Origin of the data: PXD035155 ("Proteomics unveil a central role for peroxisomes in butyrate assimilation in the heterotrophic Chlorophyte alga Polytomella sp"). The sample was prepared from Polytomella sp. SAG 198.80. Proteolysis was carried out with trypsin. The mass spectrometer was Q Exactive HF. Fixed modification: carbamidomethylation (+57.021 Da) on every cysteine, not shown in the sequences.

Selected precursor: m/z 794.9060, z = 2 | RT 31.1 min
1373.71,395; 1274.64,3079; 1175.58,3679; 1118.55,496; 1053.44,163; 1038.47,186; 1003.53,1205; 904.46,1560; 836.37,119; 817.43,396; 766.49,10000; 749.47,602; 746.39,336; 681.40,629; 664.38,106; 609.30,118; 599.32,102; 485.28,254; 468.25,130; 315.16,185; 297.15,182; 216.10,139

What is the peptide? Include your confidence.
* NTVVGDVSAFNPGGVR, probability 0.99

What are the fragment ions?
1175.58 y12, 1274.64 y13, 904.46 y9, 1003.53 y10, 1118.55 y11, 817.43 y8, 1373.71 y14, 746.39 y7, 485.28 y5, 315.16 b3, 297.15 b3-H2O, 216.10 b2, 468.25 y5-NH3, 599.32 y6

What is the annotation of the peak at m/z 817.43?
The identity of the m/z 817.43 peak is y8: the last 8 residues (AFNPGGVR), charge 1+.

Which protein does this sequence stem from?
Serine hydroxymethyltransferase (PPAR00522_LOCUS6047, A0A7S0YGU1, Polytomella parva), residues 383 to 398; number of other genes with the same peptide: 2.

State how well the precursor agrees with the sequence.
Theoretical m/z = 794.9075, thus error = -1.9 ppm.

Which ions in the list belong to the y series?
y5, y6, y7, y8, y9, y10, y11, y12, y13 and y14.